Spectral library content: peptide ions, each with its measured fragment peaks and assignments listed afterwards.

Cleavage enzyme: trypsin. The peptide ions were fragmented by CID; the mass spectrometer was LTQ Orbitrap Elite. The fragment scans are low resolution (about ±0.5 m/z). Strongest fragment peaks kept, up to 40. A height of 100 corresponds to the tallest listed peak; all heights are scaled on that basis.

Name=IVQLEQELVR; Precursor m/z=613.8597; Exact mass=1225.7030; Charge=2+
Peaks
mz[185.2]=7 = a2 / mz[213.2]=10 = b2 / mz[274.2]=23 = y2 / mz[338.2]=7 / mz[341.2]=38 = b3 / mz[387.3]=14 = y3
mz[454.4]=16 = b4 / mz[468.4]=10 / mz[498.9]=91 = y8-H2O²⁺ / mz[507.9]=100 = y8²⁺ / mz[516.4]=24 = y4 / mz[529.3]=7
mz[555.2]=6 / mz[557.4]=23 = y9²⁺ / mz[566.5]=7 = b5-NH3 / mz[582.0]=9 / mz[583.4]=29 = b5 / mz[592.9]=12
mz[595.6]=16 / mz[596.5]=13 / mz[602.0]=14 / mz[602.8]=13 / mz[604.6]=35 = precursor-H2O²⁺ / mz[605.4]=15
mz[644.4]=42 = y5 / mz[711.3]=11 = b6 / mz[756.5]=9 = y6-NH3 / mz[773.4]=77 = y6 / mz[823.5]=9 = b7-NH3 / mz[840.5]=9 = b7
mz[885.6]=13 / mz[886.6]=88 = y7 / mz[888.7]=19 / mz[889.6]=7 / mz[935.6]=6 = b8-H2O / mz[949.7]=11
mz[953.6]=28 = b8 / mz[997.6]=10 = y8-NH3 / mz[1014.6]=73 = y8 / mz[1052.6]=31 = b9
END
Assignment confidence: 99%